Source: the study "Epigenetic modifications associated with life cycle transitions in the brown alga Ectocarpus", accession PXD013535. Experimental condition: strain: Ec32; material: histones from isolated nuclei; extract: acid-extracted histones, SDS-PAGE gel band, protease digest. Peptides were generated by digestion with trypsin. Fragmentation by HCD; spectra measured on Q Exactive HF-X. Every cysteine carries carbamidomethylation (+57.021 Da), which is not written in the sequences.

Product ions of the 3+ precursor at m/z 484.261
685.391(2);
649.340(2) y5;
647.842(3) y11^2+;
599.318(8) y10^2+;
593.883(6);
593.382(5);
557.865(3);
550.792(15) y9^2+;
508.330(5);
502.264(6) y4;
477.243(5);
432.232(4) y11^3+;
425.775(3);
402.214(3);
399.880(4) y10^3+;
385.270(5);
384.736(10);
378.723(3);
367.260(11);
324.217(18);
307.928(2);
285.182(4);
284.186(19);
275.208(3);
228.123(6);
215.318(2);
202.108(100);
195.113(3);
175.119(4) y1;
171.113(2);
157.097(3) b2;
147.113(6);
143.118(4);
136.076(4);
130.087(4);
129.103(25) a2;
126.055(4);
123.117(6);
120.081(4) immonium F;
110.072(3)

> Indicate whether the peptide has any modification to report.
No reportable modification.

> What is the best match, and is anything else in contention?
GVPPPPEKFETPR (confident, 99%)